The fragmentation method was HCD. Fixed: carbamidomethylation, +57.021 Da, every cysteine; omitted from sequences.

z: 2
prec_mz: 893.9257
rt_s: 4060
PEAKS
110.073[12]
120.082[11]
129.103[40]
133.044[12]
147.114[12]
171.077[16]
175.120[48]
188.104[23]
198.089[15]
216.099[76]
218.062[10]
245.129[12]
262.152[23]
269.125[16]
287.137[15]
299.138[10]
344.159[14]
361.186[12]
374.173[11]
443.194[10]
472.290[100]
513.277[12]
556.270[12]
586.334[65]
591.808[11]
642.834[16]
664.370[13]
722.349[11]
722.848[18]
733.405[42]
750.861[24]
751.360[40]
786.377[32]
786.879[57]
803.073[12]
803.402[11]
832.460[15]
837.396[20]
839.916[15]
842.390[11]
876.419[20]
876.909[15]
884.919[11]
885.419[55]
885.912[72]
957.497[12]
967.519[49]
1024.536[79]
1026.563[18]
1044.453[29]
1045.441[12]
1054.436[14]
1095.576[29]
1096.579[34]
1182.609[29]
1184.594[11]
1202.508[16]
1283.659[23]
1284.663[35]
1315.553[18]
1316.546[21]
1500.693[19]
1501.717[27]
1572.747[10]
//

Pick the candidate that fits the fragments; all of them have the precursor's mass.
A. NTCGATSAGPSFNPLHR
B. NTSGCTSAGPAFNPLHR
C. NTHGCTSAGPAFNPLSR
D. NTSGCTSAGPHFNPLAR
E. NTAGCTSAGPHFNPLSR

The answer is E. b and y ions matched to peaks: 9 for A, 3 for B, 9 for C, 3 for D and 20 for E.

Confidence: secure, 99%
Ions assigned: 110.073: immonium H, 120.082: immonium F, 133.044: immonium C(cam), 175.120: y1, 188.104: a2, 198.089: b2-18, 216.099: b2, 218.062: internal GC, 245.129: y2-17, 262.152: y2, 269.125: b3-18, 287.137: b3, 344.159: b4, 472.290: y4, 586.334: y5, 591.808: y11^2, 722.349: y13^2, 722.848: y13^2+i, 733.405: y6, 750.861: y14^2, 751.360: y14^2+i, 786.377: y15^2, 786.879: y15^2+i, 884.919: p-18^2, 885.419: p-17^2, 967.519: y8, 1024.536: y9, 1054.436: b11, 1095.576: y10, 1096.579: y10+i, 1182.609: y11, 1283.659: y12, 1284.663: y12+i, 1315.553: b13, 1316.546: b13+i, 1500.693: y14